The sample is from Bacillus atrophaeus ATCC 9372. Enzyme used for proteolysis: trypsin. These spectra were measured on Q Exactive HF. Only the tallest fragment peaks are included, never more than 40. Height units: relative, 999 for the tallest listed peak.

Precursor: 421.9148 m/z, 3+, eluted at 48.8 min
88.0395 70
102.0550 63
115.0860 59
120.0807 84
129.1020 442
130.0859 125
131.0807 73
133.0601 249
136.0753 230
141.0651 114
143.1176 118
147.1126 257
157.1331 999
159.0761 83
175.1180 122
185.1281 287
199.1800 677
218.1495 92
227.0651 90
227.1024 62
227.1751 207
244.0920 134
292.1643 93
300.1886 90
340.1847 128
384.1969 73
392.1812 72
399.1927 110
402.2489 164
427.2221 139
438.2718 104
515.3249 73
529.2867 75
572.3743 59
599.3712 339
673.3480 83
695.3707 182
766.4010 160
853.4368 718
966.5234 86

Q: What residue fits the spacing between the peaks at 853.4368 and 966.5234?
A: The peaks are 113.0866 apart, matching leucine or isoleucine (L/I) with residue mass 113.0841.

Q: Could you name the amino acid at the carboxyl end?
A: Lysine, written K.

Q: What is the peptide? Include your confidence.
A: AIIISAGAEYKK
Estimated confidence: 0.99
Alternatives: -

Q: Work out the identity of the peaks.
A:
mz,ion
102.0550,imm(E)
129.1020,y1-18
130.0859,y1-17
131.0807,internal SA-28
136.0753,imm(Y)
141.0651,internal SA-18
147.1126,y1
157.1331,a2
159.0761,internal SA
185.1281,b2
199.1800,internal II-28
227.1751,internal II
292.1643,internal YK
427.2221,y8^2+
438.2718,y3
695.3707,y6
766.4010,y7
853.4368,y8
966.5234,y9